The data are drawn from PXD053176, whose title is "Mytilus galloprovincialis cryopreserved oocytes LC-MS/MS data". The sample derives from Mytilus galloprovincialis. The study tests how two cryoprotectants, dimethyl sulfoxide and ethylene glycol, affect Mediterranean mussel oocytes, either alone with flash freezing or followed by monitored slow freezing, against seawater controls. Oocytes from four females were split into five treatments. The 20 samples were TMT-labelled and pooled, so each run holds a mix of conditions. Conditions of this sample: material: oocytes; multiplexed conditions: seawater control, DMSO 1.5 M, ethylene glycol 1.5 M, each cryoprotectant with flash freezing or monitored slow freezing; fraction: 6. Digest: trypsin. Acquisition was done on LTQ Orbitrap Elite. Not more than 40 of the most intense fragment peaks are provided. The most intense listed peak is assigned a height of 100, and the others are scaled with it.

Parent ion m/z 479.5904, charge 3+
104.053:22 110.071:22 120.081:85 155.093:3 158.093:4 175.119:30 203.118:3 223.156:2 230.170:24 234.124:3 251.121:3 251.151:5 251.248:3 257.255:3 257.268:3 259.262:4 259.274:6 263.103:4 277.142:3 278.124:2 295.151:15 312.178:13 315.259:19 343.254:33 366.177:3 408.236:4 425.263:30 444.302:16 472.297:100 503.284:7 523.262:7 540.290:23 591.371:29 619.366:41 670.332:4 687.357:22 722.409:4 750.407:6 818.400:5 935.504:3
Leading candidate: [+229.1629]-IEFMFDLHR, probability 0.99
PTMs: a TMT 6/10/11-plex tag on the N-terminus; Elemental formula: C64[13C]4H102N15[15N]O16S; Theoretical neutral mass: 1435.7485 Da; Error: +0.6 ppm; Backbone bonds with an ion: 8 of 8; Taxon: Mytilus galloprovincialis; Observed mass: 1435.749 Da; Stretches of unproven order: none
Peak identities:
104.053 22 imm(M)
110.071 22 imm(H)
120.081 85 imm(F)
155.093 3 unassigned
158.093 4 y1-17
175.119 30 y1
203.118 3 unassigned
223.156 2 int. LH-28
230.170 24 tag ion
234.124 3 unassigned
251.121 3 unassigned
251.151 5 int. LH
251.248 3 unassigned
257.255 3 unassigned
257.268 3 unassigned
259.262 4 unassigned
259.274 6 unassigned
263.103 4 int. FD
277.142 3 unassigned
278.124 2 unassigned
295.151 15 y2-17
312.178 13 y2
315.259 19 a1
343.254 33 b1
366.177 3 int. DLH
408.236 4 y3-17
425.263 30 y3
444.302 16 a2
472.297 100 b2
503.284 7 unassigned
523.262 7 y4-17
540.290 23 y4
591.371 29 a3
619.366 41 b3
670.332 4 y5-17
687.357 22 y5
722.409 4 a4
750.407 6 b4
818.400 5 y6
935.504 3 unassigned